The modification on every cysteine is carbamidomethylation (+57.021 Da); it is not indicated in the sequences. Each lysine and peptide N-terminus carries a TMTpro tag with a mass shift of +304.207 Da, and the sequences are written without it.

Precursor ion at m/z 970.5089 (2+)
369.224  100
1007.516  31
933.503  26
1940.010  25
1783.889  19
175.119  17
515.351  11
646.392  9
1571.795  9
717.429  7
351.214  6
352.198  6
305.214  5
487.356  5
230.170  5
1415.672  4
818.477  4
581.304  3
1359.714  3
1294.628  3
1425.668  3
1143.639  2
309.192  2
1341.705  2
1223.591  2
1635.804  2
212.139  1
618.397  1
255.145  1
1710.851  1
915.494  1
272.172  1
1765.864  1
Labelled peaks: 175.119 y1; 255.145 y2-NH3; 272.172 y2; 305.214 tag ion; 351.214 y3-H2O; 352.198 y3-NH3; 369.224 y3; 487.356 a2; 515.351 b2; 581.304 y5; 618.397 a3; 646.392 b3; 717.429 b4; 818.477 b5; 915.494 b6-H2O; 933.503 b6; 1007.516 y9; 1143.639 b8; 1223.591 y11; 1294.628 y12; 1341.705 b10-H2O; 1359.714 b10; 1425.668 y13; 1571.795 b12; 1940.010 precursor
Sequence: PIMATDPLSEPDPPR
Posterior probability: 0.99
Modifications: only the fixed ones
Calculated monoisotopic mass: 1939.0046 Da
Mass error: -0.7 ppm
Explained intensity: 89%
Organism: Python bivittatus

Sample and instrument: Sample species: Python bivittatus. Conditions of this sample: material: heart ventricle tissue; mixed: pooled feeding timepoints (TMT multiplex). The digest was prepared with trypsin. The instrument used was Q Exactive HF-X. The peak lists were processed by MaxQuant, which moves fragments of known charge to their 1+ m/z.